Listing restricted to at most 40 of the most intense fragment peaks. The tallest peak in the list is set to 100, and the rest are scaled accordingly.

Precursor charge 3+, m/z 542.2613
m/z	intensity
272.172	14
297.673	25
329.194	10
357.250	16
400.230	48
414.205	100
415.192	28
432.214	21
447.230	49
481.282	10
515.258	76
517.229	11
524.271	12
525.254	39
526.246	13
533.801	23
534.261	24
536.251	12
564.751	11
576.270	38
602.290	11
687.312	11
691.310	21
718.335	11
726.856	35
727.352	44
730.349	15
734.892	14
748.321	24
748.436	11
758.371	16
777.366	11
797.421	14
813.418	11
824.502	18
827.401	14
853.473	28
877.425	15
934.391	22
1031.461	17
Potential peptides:
  ATARPPPGEGDEGSQR | almost certain, 99%
PTMs: none | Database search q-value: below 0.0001 | Observed mass: 1623.762 Da | Order taken from the database: A3-R4, G8-E9, G13-R16
Assigned peaks: b6++ 297.673, int(TAR) 329.194, b4+ 400.230, y4+ 447.230, b11++ 525.254, parent-H2O+++ 536.251, y11++ 564.751, y5+ 576.270, y6+ 691.310, y14-NH3++ 718.335, y14++ 726.856, y14++ isotope 727.352, y7+ 748.321, y15++ 777.366, y9+ 934.391

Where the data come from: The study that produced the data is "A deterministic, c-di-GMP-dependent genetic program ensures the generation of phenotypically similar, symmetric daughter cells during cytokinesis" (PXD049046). This one is from Myxococcus xanthus. Conditions of this sample: material: cells; treatment: biotin 100 µM and cephalexin 35 µg/ml; time: 4 h; medium: 1% CTT liquid medium; extract: streptavidin enrichment of biotinylated proteins, on-bead tryptic digest. Proteolysis: trypsin. The fragmentation method was HCD, and the measurements were made on Orbitrap Exploris 480.